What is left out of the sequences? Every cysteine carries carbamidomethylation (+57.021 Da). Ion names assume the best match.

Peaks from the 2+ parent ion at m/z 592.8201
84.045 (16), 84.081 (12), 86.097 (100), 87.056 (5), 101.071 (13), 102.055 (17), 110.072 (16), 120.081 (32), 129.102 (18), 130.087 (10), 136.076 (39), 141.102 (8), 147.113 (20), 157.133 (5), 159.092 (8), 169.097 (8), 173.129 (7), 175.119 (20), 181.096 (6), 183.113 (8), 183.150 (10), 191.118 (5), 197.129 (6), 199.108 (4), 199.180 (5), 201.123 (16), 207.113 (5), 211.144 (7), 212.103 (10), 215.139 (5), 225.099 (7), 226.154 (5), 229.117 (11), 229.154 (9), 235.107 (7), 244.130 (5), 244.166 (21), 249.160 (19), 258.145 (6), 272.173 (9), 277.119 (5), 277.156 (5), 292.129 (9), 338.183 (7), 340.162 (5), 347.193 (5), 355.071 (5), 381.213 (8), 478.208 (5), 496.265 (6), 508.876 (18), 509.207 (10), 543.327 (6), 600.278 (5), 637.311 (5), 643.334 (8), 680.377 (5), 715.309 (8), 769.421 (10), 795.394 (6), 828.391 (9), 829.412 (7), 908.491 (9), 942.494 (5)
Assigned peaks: 84.081 [imm. K-NH3] | 86.097 [imm. L/I] | 110.072 [imm. H] | 120.081 [imm. F] | 129.102 [y1-H2O] | 130.087 [y1-NH3] | 147.113 [y1] | 201.123 [a2] | 226.154 [y2-H2O] | 229.117 [b2] | 244.166 [y2] | 338.183 [internal SHL] | 715.309 [b6] | 828.391 [b7]
Best candidate: IDDFSHLLPK
Est. probability: 98%
Elemental formula: C55H85N13O16 | Calculated monoisotopic mass: 1183.6237 Da | Mass error: +1.6 ppm | Cleavages seen: 5 of 9 | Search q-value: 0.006 | Protein: CARMIL pleckstrin homology domain-containing protein (crml-1, Q21301) | Position in protein: 200-209 | Order taken from the database: I1-D2, D3-H6

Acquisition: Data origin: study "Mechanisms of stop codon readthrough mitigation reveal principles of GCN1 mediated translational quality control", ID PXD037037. The study covers Caenorhabditis elegans and Homo sapiens. Protease used: trypsin. Which instrument and fragmentation? Q Exactive HF and HCD.